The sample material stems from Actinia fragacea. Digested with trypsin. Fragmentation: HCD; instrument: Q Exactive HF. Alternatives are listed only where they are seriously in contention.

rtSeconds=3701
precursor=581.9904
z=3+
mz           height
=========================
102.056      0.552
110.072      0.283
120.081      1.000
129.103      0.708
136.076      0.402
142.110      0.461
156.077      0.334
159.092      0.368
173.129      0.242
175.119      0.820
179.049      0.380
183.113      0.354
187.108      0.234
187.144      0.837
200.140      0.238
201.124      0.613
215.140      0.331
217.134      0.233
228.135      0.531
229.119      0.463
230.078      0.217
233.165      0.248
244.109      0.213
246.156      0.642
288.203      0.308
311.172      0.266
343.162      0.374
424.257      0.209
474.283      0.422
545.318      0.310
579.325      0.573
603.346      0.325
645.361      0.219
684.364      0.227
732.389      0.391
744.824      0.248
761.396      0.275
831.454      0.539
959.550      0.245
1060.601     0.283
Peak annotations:
| m/z | ion |
|---|---|
| 175.12 | y_1 |
| 201.12 | a_2 |
| 102.06 | Imm-E |
| 831.45 | y_7 |
| 229.12 | b_2 |
| 732.39 | y_6 |
| 343.16 | b_3 |
| 603.35 | y_5 |
| 1060.60 | y_9 |
| 959.55 | y_8 |
| 684.36 | b_6 |
First choice: LDNIEVTKVESLLDR, probability 99%
Modifications: none | Chemical formula: C75H130N20O27 | Calculated monoisotopic mass: 1742.9414 Da | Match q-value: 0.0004 | Observed mass: 1742.949 Da